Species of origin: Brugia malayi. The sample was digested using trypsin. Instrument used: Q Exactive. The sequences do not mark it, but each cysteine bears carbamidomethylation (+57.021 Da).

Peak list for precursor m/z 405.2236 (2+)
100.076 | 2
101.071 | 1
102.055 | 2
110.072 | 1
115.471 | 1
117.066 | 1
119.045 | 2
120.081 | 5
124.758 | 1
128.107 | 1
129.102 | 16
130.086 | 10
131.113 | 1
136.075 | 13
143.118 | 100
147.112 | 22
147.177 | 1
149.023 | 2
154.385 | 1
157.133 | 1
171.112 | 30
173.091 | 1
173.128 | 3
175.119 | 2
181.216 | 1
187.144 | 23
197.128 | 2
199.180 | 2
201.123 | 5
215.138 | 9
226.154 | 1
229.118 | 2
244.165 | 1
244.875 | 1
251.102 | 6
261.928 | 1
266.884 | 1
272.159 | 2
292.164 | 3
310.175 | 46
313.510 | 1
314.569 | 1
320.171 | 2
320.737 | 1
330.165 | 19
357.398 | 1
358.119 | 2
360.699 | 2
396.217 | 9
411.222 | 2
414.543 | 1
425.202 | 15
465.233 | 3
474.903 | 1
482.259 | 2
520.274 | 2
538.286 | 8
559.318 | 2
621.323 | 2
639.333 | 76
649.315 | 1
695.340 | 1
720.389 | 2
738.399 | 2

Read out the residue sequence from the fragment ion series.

In neutral form, the 2+ precursor at m/z 405.2236 has a mass of 808.433 Da.

The y ladder begins at 19.018 (water plus a proton) and is read from the C-terminus:
y1 147.112: +128.094 = K
y2 310.175: +163.063 = Y
y3 425.202: +115.027 = D
y4 538.286: +113.084 = L/I
y5 639.333: +101.047 = T
y6 738.399: +99.066 = V
Difference between MH+ and the last y ion: 71.04 = A

b ions, from the N-terminus, starting at a proton (1.007):
b2 171.112: +170.105 = tentatively A + V, or G + L/I, order unknown
b3 272.159: +101.047 = T

AVTLDYK matches; calculated mass 808.433 Da. Note that the steps do not separate L from I.

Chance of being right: 0.99
Peak labels: 129.102 [y(1)-H2O], 130.086 [y(1)-NH3], 136.075 [Imm-Y], 143.118 [a(2)], 147.112 [y(1)], 171.112 [b(2)], 173.128 [int VT-CO], 187.144 [int TL-CO], 197.128 [int TL-H2O], 201.123 [int VT], 215.138 [int TL], 229.118 [int LD], 244.165 [a(3)], 272.159 [b(3)], 292.164 [y(2)-H2O], 310.175 [y(2)], 320.171 [y(5)(2+)], 330.165 [int TLD], 360.699 [y(6)-H2O(2+)], 396.217 [prec-H2O(2+)], 425.202 [y(3)], 482.259 [b(5)-H2O], 520.274 [y(4)-H2O], 538.286 [y(4)], 621.323 [y(5)-H2O], 639.333 [y(5)], 720.389 [y(6)-H2O], 738.399 [y(6)]